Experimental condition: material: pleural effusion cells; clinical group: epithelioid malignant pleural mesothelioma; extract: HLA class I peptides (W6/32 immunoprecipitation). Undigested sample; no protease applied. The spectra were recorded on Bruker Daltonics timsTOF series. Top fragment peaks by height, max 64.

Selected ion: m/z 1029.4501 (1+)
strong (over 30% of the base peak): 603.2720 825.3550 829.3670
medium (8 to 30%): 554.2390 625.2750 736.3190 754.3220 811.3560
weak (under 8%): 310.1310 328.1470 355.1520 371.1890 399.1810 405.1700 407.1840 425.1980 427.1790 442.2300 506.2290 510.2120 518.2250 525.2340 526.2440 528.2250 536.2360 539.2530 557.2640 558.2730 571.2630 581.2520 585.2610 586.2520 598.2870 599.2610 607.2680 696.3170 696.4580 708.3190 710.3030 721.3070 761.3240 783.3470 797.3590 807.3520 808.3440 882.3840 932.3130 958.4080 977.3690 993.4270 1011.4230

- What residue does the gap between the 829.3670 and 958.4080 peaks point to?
  Observed difference: 129.0410. Matching residue: glutamate (E). Residue mass: 129.0426.

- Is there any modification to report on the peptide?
  No reportable modification.

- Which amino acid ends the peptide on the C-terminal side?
  Tryptophan, written W.

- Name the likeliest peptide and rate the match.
  AEPEPTEAW (high)

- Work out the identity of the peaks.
  y3 (405.1700), y5 (603.2720), y7 (829.3670), y8 (958.4080), b4 (427.1790), b6 (625.2750), b7 (754.3220), b8 (825.3550), y5-H2O (585.2610), y7-H2O (811.3560), b6-H2O (607.2680), b8-H2O (807.3520), a4 (399.1810), a8 (797.3590), internal EPT (328.1470), internal PEPT (425.1980), internal PEPTE (554.2390), b8-H2O isotope (808.3440)

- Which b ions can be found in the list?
  b4, b6, b7 and b8.

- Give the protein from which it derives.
  Protein 4.1 (EPB41, P11171), residues 606 to 614.